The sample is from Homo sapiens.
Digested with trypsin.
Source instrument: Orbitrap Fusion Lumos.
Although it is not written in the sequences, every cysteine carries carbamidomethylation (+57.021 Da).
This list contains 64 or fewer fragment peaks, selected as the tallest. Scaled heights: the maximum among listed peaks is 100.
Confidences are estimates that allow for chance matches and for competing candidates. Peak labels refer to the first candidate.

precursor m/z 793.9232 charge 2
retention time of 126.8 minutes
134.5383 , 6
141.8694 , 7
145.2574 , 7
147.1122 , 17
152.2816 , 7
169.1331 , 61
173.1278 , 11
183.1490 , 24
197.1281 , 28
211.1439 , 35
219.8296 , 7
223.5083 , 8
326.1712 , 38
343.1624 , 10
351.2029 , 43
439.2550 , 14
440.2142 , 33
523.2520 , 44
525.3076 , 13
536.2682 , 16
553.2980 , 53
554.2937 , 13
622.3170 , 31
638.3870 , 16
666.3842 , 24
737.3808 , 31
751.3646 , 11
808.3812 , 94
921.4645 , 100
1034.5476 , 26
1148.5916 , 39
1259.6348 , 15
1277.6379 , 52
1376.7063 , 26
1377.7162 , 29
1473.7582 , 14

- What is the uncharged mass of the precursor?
  Applying (m/z − 1.00728) × 2 yields 1585.832 Da.

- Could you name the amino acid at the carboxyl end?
  K (lysine).

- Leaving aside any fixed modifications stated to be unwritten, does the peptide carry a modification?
  Negative.

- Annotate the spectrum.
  {"y1": 147.1122, "y3": 351.2029, "y5": 523.2520, "y6": 622.3170, "y7": 751.3646, "y8": 808.3812, "y9": 921.4645, "y10": 1034.5476, "y11": 1148.5916, "y12": 1277.6379, "y13": 1376.7063, "y14": 1473.7582, "y14^2+": 737.3808, "b2": 211.1439, "b4": 439.2550, "b5": 553.2980, "b6": 666.3842, "y12-H2O": 1259.6348, "b5-NH3": 536.2682, "a2": 183.1490, "a6": 638.3870, "internal PV-CO": 169.1331, "internal PV": 197.1281, "internal PVE": 326.1712, "internal VEN": 343.1624, "internal PVEN": 440.2142, "y13 M+1": 1377.7162}

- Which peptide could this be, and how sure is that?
  IPVENILGEVGDGFK
How sure: 99%
Not ruled out: none

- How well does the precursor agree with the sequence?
  The calculated value is m/z 793.9249, and the resulting error is -2.1 ppm.

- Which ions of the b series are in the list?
  b2, b4, b5 and b6.

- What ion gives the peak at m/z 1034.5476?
  The ion y10 gives the peak at m/z 1034.5476; it corresponds to the last 10 residues (ILGEVGDGFK), charge 1+.

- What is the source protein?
  Complex I assembly factor ACAD9, mitochondrial (ACAD9, Q9H845), residues 280 to 294.